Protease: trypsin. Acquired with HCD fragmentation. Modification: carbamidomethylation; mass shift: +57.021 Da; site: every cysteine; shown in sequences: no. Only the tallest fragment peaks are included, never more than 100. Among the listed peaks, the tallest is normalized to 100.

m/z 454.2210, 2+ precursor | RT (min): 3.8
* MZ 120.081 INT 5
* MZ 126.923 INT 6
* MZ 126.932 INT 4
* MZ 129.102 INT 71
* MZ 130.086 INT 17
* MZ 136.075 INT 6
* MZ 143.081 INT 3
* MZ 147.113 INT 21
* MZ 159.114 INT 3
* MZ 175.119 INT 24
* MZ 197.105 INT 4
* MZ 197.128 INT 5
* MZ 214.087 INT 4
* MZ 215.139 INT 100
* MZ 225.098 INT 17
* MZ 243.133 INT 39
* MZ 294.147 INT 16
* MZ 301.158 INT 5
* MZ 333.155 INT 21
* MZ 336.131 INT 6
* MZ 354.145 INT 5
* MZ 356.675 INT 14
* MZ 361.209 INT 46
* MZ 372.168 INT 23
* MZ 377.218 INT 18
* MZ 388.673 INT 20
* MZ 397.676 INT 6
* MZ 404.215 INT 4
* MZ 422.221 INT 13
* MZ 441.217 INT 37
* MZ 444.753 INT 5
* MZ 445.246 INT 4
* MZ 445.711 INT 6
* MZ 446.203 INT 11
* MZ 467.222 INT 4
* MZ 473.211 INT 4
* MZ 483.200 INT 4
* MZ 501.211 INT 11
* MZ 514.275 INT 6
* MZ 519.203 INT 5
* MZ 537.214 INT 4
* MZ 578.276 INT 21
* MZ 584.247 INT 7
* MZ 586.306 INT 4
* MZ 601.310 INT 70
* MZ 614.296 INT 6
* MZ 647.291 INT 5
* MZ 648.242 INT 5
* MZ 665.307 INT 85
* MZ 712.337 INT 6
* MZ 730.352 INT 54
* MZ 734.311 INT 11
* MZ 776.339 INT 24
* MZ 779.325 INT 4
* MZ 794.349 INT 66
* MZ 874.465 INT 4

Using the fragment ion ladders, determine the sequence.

Precursor neutral mass is 906.427 Da (m/z 454.2210, charge state 2+).

y-ion series, C-terminus onward, starting at 19.018 (water plus a proton):
y1 147.113: +128.095 = K
y2 294.147: +147.034 = M(+15.99)
y3 441.217: +147.070 = F
y4 578.276: +137.059 = H
y5 665.307: +87.031 = S
y6 794.349: +129.042 = E
What is left from the last y ion to MH+: 113.09 = L/I

Reading from the N-terminal end, the b series starts at a proton (1.007):
b2 243.133: +242.126 = a gap that may be E + L/I, or K + N (this step gives no order)
b4 467.222: +224.089 = a gap that may be H + S (this step gives no order)
b5 614.296: +147.074 = F
Delta (MH+ - H2O - last b): 275.13 = a gap that may be F + Q, or K + M(+15.99) (this step gives no order)

So the match is IESHFM(ox)K, and its mass works out to 906.427 Da. The masses do not tell L from I, so that choice is not read from the ladders.

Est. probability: 0.99
Identified fragments:
mz,ion
120.081,Imm-F
129.102,y1-H2O
130.086,y1-NH3
147.113,y1
215.139,a2
225.098,internal-SH
243.133,b2
294.147,y2
301.158,y5-CH4SO++
333.155,y5++
372.168,b6-H2O++
377.218,y3-CH4SO
388.673,y6-H2O++
397.676,y6++
422.221,precursor-CH4SO++
441.217,y3
445.711,precursor-NH3++
467.222,b4
501.211,internal-ESHF
514.275,y4-CH4SO
519.203,internal-SHFM(ox)
578.276,y4
601.310,y5-CH4SO
614.296,b5
647.291,y5-H2O
665.307,y5
730.352,y6-CH4SO
776.339,y6-H2O
794.349,y6